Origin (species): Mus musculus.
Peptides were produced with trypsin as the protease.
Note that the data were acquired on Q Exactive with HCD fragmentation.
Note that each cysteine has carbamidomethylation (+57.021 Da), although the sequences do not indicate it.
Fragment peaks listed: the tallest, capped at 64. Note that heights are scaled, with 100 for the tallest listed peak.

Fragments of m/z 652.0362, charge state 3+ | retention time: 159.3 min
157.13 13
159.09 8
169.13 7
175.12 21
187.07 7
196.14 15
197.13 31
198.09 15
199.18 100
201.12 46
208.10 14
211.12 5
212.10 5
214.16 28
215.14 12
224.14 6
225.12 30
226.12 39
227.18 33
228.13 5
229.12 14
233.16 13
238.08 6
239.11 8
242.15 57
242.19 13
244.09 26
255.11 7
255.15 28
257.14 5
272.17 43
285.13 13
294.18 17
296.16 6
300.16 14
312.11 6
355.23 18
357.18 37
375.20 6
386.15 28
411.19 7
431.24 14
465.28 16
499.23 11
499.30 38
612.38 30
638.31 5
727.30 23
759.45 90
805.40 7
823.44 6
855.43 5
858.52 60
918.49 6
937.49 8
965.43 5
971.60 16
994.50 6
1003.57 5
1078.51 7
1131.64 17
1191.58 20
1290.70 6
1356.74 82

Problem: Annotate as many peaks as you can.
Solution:
759.45 → y6
1356.74 → y11
858.52 → y7
242.15 → b2
201.12 → internal DL-28
272.17 → y2
226.12 → internal PQ
499.30 → y4
357.18 → b3
225.12 → b2-17
612.38 → y5
214.16 → a2
386.15 → internal PQC
255.15 → y2-17
244.09 → internal QD
175.12 → y1
1131.64 → y9
971.60 → y8
229.12 → internal DL
242.19 → internal LK
499.23 → internal PQCI
375.20 → internal FLN
224.14 → b2-18
228.13 → internal LN

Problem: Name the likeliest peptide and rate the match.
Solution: IQDLKPQCIVFLNIPR (prob. 0.99)

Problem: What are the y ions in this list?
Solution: y1, y2, y4, y5, y6, y7, y8, y9 and y11.

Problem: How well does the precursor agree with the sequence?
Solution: Computed m/z 652.0363, giving -0.1 ppm error.